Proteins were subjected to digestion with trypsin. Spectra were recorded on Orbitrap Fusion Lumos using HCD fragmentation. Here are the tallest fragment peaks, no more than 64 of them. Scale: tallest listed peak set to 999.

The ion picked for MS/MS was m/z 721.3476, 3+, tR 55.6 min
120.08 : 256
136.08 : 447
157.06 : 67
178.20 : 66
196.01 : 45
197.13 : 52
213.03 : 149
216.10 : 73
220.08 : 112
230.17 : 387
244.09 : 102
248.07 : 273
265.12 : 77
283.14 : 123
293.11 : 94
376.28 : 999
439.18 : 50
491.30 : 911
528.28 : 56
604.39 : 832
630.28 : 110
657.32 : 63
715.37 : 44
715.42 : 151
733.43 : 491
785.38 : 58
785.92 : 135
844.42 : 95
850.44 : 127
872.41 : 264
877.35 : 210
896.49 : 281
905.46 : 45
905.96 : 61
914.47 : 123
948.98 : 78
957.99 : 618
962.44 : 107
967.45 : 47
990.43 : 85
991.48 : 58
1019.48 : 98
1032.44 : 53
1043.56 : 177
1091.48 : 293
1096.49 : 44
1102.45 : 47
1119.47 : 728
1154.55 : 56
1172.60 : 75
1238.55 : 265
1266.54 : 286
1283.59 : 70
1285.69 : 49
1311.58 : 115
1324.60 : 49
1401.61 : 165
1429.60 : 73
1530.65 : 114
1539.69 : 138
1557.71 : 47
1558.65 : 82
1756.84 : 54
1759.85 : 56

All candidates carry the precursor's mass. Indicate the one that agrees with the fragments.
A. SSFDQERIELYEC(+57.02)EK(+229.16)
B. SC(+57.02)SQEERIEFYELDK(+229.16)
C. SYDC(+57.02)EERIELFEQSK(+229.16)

Answer: B

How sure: 0.99
Annotation:
- 120.08: Imm-F
- 136.08: Imm-Y
- 216.10: internal SQ
- 220.08: a2
- 230.17: cleaved tag
- 248.07: b2
- 265.12: internal YE-CO
- 293.11: internal YE
- 376.28: y1
- 439.18: b7++
- 491.30: y2
- 528.28: internal EERI
- 604.39: y3
- 715.42: y4-H2O
- 733.43: y4
- 785.92: y10++
- 850.44: y11++
- 877.35: b7
- 896.49: y5
- 905.46: y12-H2O++
- 905.96: y12-NH3++
- 914.47: y12++
- 948.98: y13-H2O++
- 957.99: y13++
- 962.44: a8
- 990.43: b8
- 1043.56: y6
- 1091.48: a9
- 1102.45: b9-NH3
- 1119.47: b9
- 1172.60: y7
- 1238.55: a10
- 1266.54: b10
- 1285.69: y8
- 1401.61: a11
- 1429.60: b11
- 1530.65: a12
- 1558.65: b12